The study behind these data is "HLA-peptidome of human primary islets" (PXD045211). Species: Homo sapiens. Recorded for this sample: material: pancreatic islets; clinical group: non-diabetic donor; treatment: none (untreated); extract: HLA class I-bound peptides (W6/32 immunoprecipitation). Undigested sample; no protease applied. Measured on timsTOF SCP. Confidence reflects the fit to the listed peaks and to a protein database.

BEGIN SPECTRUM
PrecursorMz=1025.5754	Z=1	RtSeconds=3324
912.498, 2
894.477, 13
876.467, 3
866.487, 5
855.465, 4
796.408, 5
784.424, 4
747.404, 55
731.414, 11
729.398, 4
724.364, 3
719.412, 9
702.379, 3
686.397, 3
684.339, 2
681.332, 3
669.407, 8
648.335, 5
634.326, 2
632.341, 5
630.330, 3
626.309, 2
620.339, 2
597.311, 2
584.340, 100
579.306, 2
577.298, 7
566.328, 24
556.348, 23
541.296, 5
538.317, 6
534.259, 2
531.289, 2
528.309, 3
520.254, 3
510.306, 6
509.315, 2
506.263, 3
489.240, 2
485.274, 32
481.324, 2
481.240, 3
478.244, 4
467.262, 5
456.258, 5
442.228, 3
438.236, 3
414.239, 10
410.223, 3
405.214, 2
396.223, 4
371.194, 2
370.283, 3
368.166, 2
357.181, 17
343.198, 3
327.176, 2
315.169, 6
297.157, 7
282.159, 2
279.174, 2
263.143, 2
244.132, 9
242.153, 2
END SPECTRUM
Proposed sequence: GLADKVYFL, confident, 99%
Chemical formula: C50H76N10O13
Calculated mass: 1024.5593 Da
Precursor error: +8.6 ppm
Intensity explained: 73%
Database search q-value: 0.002
From protein: Multifunctional protein CAD (CAD, P27708)
Protein positions: 445-453
Species: Homo sapiens
Peak identities:
584.340	b6
747.404	b7
485.274	b5
566.328	b6-H2O
556.348	a6
357.181	b4
894.477	b8
414.239	internal-ADKV
719.412	a7
244.132	internal-DK
669.407	y5
315.169	internal-ADK
866.487	a8
467.262	b5-H2O
541.296	y4
729.398	b7-H2O
855.465	y7
784.424	y6
506.263	internal-DKVY
343.198	internal-DKV
442.228	y3
876.467	b8-H2O
263.143	internal-VY
242.153	b3
279.174	y2